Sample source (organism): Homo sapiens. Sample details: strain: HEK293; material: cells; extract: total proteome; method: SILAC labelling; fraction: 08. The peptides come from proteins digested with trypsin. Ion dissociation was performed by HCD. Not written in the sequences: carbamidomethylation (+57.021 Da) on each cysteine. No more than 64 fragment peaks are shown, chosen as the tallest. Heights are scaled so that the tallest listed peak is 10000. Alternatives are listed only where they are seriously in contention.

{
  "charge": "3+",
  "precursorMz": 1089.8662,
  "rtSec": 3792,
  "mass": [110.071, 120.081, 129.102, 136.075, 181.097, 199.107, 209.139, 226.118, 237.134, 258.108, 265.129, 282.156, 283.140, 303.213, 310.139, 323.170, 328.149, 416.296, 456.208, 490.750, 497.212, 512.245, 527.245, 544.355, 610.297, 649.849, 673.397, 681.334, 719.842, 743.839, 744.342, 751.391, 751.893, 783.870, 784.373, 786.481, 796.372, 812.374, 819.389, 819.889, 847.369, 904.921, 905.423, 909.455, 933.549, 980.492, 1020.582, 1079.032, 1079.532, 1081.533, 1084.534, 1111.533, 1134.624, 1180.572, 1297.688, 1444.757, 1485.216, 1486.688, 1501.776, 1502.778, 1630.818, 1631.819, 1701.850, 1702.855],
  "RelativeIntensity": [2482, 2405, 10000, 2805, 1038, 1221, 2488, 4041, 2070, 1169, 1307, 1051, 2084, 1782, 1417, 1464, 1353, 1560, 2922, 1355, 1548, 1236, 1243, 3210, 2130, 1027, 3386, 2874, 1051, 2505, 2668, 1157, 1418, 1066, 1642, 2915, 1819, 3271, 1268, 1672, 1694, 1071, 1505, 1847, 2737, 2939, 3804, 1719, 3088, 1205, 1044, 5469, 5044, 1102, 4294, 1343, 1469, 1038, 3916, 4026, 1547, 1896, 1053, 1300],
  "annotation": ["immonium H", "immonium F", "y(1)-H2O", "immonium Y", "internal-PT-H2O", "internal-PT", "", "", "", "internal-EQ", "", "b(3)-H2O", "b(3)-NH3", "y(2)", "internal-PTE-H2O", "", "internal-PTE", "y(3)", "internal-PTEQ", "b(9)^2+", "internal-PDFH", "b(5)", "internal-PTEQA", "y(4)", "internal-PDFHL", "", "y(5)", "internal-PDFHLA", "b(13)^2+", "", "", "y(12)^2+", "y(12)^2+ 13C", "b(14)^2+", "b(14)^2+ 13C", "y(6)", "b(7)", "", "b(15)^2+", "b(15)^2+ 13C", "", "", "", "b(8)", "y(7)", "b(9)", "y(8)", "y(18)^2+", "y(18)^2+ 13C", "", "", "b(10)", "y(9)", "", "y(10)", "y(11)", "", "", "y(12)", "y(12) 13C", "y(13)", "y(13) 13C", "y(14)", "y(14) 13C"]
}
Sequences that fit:
- GNKPDFHLAMPTEQAEGFYNSFLEQLRK (very strong)
Calculated mass: 3266.5819 Da
Cleavages seen: 19 of 27
Measured neutral mass: 3266.577 Da